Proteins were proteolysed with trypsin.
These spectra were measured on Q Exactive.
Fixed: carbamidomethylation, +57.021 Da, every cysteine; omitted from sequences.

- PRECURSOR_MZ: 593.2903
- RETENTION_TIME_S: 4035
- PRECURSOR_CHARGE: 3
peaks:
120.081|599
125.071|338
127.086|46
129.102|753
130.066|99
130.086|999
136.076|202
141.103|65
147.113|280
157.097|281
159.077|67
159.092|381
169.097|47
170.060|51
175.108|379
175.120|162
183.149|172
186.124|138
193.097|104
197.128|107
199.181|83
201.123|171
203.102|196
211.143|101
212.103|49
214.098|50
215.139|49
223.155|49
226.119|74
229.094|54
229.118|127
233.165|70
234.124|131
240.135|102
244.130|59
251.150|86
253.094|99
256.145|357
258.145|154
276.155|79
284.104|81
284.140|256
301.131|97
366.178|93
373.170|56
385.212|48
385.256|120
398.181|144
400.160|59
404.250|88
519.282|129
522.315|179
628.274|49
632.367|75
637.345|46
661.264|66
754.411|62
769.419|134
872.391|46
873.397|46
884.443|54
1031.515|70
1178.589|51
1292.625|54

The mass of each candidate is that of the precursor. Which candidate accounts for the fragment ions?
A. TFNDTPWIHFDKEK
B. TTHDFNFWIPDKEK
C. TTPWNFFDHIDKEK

Answer: C
Matched b and y ion counts: 4 for A, 5 for B and 12 for C.

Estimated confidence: 99%
What each peak is: {"120.08": "F immonium", "129.10": "y(1)-H2O", "130.07": "y(2)-NH3 2+", "130.09": "y(1)-NH3", "147.11": "y(1)", "159.09": "W immonium", "175.11": "a(2)", "201.12": "internal ID-CO", "203.10": "b(2)", "223.16": "internal HI-CO", "229.12": "internal ID", "244.13": "internal DK", "251.15": "internal HI", "253.09": "internal DH", "256.15": "internal PW-CO", "258.15": "y(2)-H2O", "276.16": "y(2)", "284.14": "internal PW", "301.13": "internal WN", "366.18": "internal DHI", "373.17": "internal DKE", "385.21": "y(6) 2+", "398.18": "internal PWN", "400.16": "internal FDH", "404.25": "y(3)", "519.28": "y(4)", "632.37": "y(5)", "769.42": "y(6)", "884.44": "y(7)", "1031.52": "y(8)", "1178.59": "y(9)", "1292.63": "y(10)"}